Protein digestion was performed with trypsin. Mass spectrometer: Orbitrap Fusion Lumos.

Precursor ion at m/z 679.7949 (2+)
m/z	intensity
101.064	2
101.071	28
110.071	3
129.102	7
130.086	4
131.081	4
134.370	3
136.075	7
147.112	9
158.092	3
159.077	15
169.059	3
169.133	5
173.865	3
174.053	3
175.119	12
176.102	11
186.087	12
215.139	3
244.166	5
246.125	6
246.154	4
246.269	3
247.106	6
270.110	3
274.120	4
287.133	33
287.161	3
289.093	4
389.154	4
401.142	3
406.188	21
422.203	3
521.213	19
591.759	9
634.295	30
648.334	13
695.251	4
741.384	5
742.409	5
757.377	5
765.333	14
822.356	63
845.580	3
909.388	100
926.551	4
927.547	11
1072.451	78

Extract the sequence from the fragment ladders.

Precursor record: m/z 679.7949 | charge 2+ | neutral mass 1357.575 Da.

y-ion ladder, read starting at the C-terminus, from H2O plus a proton (19.018):
y1 175.119: +156.101 = R
y2 246.154: +71.035 = A
y3 406.188: +160.034 = C(+57.02)
y4 521.213: +115.025 = D
y5 634.295: +113.082 = L/I
y6 765.333: +131.038 = M
y7 822.356: +57.023 = G
y8 909.388: +87.032 = S
y9 1072.451: +163.063 = Y
Gap between the last y ion and the whole peptide (MH+): 286.13 = an unresolved gap

b-ion series, N-terminus onward, starting at 1.007 (a proton):
b2 159.077: +158.070 = tentatively A + S, or G + T, order unknown
b3 287.133: +128.056 = Q

Reading, N- to C-terminus: (158.070 Da)QYSGMLDC[+57.0215]AR (unresolved stretches are given as masses). Each L may be isoleucine.

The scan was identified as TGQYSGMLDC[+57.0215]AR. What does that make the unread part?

- TG: calculated 158.069, observed 158.070
The peptide's calculated mass is 1357.575 Da.

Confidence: 0.99
Matched peaks: y8 (909.388), y9 (1072.451), y7 (822.356), b3 (287.133), y5 (634.295), imm(Q) (101.071), y3 (406.188), y4 (521.213), b2 (159.077), y6 (765.333), y1 (175.119), internal GQ (186.087), y10-H2O 2+ (591.759), imm(Y) (136.075), a2 (131.081), y2 (246.154), y3-NH3 (389.154), y1-NH3 (158.092), b3-NH3 (270.110)